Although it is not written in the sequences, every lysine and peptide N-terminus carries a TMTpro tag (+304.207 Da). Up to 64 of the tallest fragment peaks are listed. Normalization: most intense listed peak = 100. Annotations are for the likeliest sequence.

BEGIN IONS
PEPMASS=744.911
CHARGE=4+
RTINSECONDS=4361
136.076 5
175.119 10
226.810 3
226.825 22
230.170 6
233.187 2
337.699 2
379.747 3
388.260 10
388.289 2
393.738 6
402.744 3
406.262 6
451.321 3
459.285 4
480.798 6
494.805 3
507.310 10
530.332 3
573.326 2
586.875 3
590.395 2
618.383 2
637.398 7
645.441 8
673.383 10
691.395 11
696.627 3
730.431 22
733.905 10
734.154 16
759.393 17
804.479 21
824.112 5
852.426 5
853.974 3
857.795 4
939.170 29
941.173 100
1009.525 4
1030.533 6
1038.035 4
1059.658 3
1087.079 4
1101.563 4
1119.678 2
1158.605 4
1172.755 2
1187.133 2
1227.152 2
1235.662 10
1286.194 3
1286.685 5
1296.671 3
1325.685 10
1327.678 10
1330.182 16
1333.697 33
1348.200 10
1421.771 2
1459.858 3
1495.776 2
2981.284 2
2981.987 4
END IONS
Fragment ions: immonium Y at 136.076, y1 at 175.119, y3^3 at 226.825, y4-NH3^2 at 379.747, y4^2 at 388.260, b1 at 406.262, y6^2 at 480.798, b2 at 507.310, y7^2 at 530.332, y8^2 at 586.875, y2-NH3 at 590.395, y9^2 at 637.398, b4-H2O at 673.383, b4 at 691.395, y11^2 at 730.431, b5 at 804.479, y20^3 at 824.112, y21^3 at 857.795, y16^2 at 1030.533, y7 at 1059.658, y17^2 at 1087.079, y19^2 at 1187.133, y20-NH3^2 at 1227.152, y20^2 at 1235.662, y21^2 at 1286.194, y21^2+i at 1286.685, y11 at 1459.858
Matches:
  TTPSIIAYTQDGETLVGQPAKR with a sodium ion in place of a proton (+21.982 Da); the site is not settled | good, 90%
Observed mass: 2975.615 Da

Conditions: The proteins underwent trypsin digestion. What were the spectra measured on? Orbitrap Fusion Lumos.